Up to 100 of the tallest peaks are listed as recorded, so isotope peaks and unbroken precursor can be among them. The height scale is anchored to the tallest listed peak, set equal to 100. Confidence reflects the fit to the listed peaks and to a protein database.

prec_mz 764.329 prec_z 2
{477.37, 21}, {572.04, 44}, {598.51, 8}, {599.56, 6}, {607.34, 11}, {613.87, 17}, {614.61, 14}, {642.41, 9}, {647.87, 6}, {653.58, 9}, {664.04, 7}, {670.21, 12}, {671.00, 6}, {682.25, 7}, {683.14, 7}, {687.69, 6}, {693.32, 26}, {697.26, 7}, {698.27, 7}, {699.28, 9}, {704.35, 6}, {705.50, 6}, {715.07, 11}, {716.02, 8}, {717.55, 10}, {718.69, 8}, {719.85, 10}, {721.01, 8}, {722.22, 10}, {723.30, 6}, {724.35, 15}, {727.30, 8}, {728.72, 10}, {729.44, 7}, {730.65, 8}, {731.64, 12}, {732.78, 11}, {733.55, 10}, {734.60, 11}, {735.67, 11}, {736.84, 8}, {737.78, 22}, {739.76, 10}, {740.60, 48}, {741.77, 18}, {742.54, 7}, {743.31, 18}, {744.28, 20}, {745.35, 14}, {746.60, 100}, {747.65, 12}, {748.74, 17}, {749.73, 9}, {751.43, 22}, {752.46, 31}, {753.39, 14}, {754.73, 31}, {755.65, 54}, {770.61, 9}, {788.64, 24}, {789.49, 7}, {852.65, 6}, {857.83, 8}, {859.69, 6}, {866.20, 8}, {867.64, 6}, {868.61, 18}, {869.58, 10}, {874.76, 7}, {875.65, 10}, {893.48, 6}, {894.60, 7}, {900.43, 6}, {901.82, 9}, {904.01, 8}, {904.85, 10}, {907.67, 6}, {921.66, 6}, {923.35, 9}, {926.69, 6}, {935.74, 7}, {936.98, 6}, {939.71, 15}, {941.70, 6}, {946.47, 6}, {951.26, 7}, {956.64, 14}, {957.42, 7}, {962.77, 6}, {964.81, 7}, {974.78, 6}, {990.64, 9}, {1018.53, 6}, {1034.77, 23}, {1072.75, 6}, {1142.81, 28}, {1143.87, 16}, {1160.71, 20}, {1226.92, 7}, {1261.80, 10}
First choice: DLSDGTAGASDGLTTM[+15.9949]
Probability: 99%
Could also be: none in contention
Modified residues: oxidation on M16
Calculated mass: 1526.6406 Da
Matched intensity: 25%
Neutral mass: 1526.643 Da
Cleavage: one end was not made by the enzyme
Residues whose order the peaks leave open: D1-T6, G12-L13, T15-M16
Labelled peaks:
653.58: y6
717.55: b8
740.60: y7
741.77: y7 13C
755.65: parent-H2O²⁺
770.61: b9-H2O
788.64: b9
789.49: b9 13C
868.61: y9
869.58: y9 13C
875.65: b10
921.66: y10-H2O
939.71: y10
990.64: b11
1142.81: b13-H2O
1143.87: b13-H2O 13C
1160.71: b13
1261.80: b14

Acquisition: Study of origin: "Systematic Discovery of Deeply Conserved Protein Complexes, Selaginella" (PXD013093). The sample originates from Selaginella moellendorffii. Sample conditions: run type: fraction series; material: green tissue; extract: native protein extract, size exclusion chromatography; fraction: SEC fraction 23. The digestion used trypsin. What were the spectra measured on? Orbitrap Fusion Lumos. MS2 resolution: low (0.5 m/z tolerance).